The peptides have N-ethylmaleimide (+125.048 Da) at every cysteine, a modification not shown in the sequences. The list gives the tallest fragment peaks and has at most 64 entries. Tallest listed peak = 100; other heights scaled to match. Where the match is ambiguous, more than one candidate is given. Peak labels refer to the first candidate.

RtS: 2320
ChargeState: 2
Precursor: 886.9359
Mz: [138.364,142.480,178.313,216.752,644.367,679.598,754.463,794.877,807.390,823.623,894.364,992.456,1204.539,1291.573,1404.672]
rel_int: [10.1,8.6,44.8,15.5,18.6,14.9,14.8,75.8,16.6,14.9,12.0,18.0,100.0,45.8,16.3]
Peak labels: y13 (1204.539); y17^2 (794.877); y14 (1291.573); y11 (992.456); y9 (807.390); y15 (1404.672)
First choice: LAPSLSPDGQTAGSGATDK [0.90]
Calculated mass: 1771.8588 Da; Precursor error: -0.9 ppm; Share of listed intensity explained: 64%; Cleavages seen: 6 of 18; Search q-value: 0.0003; Precursor neutral mass: 1771.857 Da; Cleavage: one end was not made by the enzyme

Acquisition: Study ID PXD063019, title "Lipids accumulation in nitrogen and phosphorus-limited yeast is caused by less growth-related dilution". Species in the dataset: Yarrowia lipolytica and Rhodotorula toruloides. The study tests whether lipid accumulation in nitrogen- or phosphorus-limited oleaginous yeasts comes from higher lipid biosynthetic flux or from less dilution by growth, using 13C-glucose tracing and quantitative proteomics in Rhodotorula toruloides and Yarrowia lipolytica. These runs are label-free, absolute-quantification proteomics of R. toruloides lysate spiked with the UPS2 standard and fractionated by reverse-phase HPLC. Sample conditions: strain: IFO0880; material: cells; method: label-free data-dependent acquisition, Orbitrap Fusion Lumos. Proteins were proteolysed with trypsin. Tandem mass spectra were obtained by HCD.